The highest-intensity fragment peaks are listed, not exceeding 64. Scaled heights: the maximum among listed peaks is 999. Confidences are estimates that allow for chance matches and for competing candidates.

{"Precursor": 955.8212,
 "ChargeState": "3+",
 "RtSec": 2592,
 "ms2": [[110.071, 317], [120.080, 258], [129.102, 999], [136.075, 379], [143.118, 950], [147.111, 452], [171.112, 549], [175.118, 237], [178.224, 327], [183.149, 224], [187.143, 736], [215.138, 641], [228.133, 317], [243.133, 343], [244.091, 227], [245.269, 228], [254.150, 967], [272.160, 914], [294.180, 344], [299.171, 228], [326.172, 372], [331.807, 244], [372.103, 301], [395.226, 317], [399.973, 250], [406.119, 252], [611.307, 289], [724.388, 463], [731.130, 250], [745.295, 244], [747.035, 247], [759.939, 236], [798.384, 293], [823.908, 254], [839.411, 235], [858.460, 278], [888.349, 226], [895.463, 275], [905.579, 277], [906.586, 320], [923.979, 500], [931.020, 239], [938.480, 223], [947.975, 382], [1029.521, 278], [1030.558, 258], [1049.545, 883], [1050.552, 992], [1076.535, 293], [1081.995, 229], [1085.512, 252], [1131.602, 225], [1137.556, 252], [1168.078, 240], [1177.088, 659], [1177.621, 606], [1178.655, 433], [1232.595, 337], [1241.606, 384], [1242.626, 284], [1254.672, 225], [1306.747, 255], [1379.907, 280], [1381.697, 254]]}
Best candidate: GLTLESNC(+57.02)MNLNNVKKPLDLSETFK
Posterior probability: 0.90
Also possible: none
Modifications: carbamidomethylation on C8; Molecular formula: C123H205N33O41S2; Calculated monoisotopic mass: 2864.4412 Da; Precursor error: +0.2 ppm; Share of listed intensity explained: 41%
Fragment matches: imm. F at 120.080; y1-H2O at 129.102; a2 at 143.118; y1 at 147.111; b2 at 171.112; b3-H2O at 254.150; b3 at 272.160; y2 at 294.180; int(PLD) at 326.172; y3 at 395.226; int(NC(+57.02)M) at 406.119; y5 at 611.307; y6 at 724.388; y7 at 839.411; y9 at 1049.545; y9 13C at 1050.552; y20-NH3++ at 1168.078; y21-NH3++ at 1232.595

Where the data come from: Experimental condition: run type: standard. Ion dissociation was performed by HCD. Source: synthetic peptides.